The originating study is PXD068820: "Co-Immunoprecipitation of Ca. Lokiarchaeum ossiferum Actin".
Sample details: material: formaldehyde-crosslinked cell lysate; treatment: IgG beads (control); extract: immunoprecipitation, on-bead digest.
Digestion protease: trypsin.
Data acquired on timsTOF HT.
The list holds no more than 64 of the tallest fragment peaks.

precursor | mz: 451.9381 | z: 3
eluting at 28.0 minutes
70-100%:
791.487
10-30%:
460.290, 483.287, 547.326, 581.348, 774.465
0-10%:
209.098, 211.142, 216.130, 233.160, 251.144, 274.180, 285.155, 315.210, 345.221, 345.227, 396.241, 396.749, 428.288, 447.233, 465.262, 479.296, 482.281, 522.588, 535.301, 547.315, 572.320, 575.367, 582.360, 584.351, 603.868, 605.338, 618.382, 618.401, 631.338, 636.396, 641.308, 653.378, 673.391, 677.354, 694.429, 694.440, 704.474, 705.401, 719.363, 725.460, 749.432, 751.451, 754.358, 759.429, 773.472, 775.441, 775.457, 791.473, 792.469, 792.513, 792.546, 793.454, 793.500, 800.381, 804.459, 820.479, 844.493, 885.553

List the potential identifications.
FISSKPLVHAVR
Assignment confidence: secure, 99%

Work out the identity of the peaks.
y3 345.227 | y4 482.281 | y5 581.348 | y6 694.440 | y7 791.487 | y7^2 396.241 | y8^2 460.290 | y10^2 547.326 | y11^2 603.868 | y4-NH3 465.262 | y7-NH3 774.465 | a2 233.160 | int PL 211.142

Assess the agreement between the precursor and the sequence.
The error is -0.3 ppm relative to the theoretical m/z of 451.9382.

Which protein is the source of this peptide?
Methionine aminopeptidase 1, mitochondrial (NEF87_004617, A0ABY6HXT1), residues 178 to 189.